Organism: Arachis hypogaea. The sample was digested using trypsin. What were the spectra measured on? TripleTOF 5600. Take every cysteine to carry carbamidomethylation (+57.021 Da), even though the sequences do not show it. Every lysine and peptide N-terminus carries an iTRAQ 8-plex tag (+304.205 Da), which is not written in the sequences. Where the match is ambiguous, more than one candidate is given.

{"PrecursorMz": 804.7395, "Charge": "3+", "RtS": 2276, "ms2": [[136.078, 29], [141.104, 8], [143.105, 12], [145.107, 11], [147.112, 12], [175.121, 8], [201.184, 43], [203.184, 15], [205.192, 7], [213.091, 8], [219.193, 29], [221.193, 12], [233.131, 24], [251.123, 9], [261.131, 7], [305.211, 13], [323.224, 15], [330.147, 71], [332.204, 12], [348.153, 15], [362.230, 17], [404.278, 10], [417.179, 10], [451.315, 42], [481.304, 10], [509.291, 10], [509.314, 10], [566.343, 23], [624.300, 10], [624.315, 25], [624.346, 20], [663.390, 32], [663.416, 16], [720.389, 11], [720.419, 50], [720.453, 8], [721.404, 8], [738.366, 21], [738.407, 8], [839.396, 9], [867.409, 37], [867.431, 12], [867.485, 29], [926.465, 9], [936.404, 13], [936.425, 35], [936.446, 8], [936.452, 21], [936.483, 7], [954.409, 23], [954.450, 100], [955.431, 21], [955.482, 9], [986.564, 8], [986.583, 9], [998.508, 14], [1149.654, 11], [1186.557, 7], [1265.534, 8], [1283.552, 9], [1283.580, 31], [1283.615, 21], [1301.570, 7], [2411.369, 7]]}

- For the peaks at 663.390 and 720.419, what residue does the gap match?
  The observed gap, 57.029, agrees with the residue mass of glycine (G), 57.021.

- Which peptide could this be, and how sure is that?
  GFDNESPYSIMFGPDK
Conf.: near certain

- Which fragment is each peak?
  y1 = 451.315, y2 = 566.343, y3 = 663.390, y3 2+ = 332.204, y4 = 720.419, y5 = 867.485, y6 = 998.508, b1 = 362.230, b2 = 509.291, b3 = 624.315, b4 = 738.366, b5 = 867.409, b6 = 954.450, b9 = 1301.570, b6-H2O = 936.446, b9-H2O = 1283.580, a2 = 481.304, int. SPY = 348.153, Imm-Y = 136.078, tag ion = 305.211

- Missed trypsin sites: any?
  No site was missed.

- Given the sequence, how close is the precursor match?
  Calculation gives m/z 804.7382, hence an error of +1.6 ppm.

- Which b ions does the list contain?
  b1, b2, b3, b4, b5, b6 and b9.